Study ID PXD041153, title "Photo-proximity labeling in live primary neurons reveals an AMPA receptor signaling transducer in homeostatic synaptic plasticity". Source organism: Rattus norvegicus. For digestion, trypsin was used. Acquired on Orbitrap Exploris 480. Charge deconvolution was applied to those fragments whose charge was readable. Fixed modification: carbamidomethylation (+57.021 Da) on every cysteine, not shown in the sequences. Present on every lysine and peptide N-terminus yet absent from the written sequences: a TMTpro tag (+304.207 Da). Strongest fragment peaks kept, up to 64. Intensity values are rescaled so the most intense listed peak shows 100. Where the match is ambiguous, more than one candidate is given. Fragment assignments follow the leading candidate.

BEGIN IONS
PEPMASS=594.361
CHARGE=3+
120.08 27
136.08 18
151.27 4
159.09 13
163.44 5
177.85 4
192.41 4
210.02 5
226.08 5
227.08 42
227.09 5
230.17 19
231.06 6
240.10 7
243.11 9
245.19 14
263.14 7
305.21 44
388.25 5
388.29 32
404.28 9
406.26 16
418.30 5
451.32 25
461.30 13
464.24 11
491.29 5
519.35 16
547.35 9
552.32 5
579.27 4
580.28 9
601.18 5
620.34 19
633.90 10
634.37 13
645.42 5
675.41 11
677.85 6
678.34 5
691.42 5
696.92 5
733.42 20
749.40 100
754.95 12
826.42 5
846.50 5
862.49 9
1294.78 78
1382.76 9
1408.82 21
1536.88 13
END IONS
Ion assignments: 245.19 y2 | 406.26 b1 | 519.35 b2 | 634.37 b3 | 749.40 b4 | 862.49 b5 | 1294.78 b6 | 1408.82 b7 | 1536.88 b8 | 675.41 internal-KNQ | 305.21 whole tag
Match: TIDDLKNQIL, probability 0.99
PTMs: only the fixed ones
Elemental formula: C67[13C]14H139N15[15N]4O24
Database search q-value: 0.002
Protein's organism: Homo sapiens
Observed mass: 1780.061 Da
Order not shown by the fragments: none